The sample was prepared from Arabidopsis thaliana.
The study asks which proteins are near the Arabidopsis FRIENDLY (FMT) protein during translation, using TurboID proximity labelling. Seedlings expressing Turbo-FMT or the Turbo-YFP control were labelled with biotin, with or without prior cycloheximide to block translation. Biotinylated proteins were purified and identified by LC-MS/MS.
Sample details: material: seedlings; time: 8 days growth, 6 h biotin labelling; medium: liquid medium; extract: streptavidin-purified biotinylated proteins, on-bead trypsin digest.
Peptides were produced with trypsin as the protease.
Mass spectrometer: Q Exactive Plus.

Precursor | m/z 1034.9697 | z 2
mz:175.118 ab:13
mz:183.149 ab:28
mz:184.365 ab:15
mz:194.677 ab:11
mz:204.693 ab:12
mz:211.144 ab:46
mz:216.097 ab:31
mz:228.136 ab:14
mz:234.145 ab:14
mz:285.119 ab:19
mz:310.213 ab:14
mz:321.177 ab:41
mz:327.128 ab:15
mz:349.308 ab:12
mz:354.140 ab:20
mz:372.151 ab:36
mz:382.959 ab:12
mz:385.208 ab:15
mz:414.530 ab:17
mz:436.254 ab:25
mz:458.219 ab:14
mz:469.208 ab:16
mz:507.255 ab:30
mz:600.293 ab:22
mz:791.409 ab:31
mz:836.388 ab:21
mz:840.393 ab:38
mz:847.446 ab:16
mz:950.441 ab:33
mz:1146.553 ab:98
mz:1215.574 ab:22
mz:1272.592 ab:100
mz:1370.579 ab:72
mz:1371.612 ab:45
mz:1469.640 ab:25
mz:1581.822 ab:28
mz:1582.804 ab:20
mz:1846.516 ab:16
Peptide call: TNSSPIVGS[Phospho]PVNNNTWSSK
Est. probability: 99%
Theoretical neutral mass: 2067.9263 Da
Mass error: -0.7 ppm
Explained intensity: 68%
Bond coverage: 9 of 18
Neutral mass: 2067.925 Da
Residues the ladder does not order: T1-N2, P5-I6, G8-S9, P10-N12, N13-T15, S18-K19
Matched peaks:
mz:175.118 ab:13 n/a
mz:183.149 ab:28 int. PI-CO
mz:184.365 ab:15 n/a
mz:194.677 ab:11 n/a
mz:204.693 ab:12 n/a
mz:211.144 ab:46 int. PI
mz:216.097 ab:31 b2
mz:228.136 ab:14 n/a
mz:234.145 ab:14 y2
mz:285.119 ab:19 b3-H2O
mz:310.213 ab:14 int. PIV
mz:321.177 ab:41 y3
mz:327.128 ab:15 n/a
mz:349.308 ab:12 n/a
mz:354.140 ab:20 n/a
mz:372.151 ab:36 b4-H2O
mz:382.959 ab:12 n/a
mz:385.208 ab:15 int. SSPI
mz:414.530 ab:17 n/a
mz:436.254 ab:25 n/a
mz:458.219 ab:14 n/a
mz:469.208 ab:16 b5-H2O
mz:507.255 ab:30 y4
mz:600.293 ab:22 b6
mz:791.409 ab:31 y15-H3PO4²⁺
mz:836.388 ab:21 y7
mz:840.393 ab:38 y15²⁺
mz:847.446 ab:16 n/a
mz:950.441 ab:33 n/a
mz:1146.553 ab:98 y10
mz:1215.574 ab:22 y11-H3PO4
mz:1272.592 ab:100 y12-H3PO4
mz:1370.579 ab:72 y12
mz:1371.612 ab:45 n/a
mz:1469.640 ab:25 y13
mz:1581.822 ab:28 n/a
mz:1582.804 ab:20 n/a
mz:1846.516 ab:16 n/a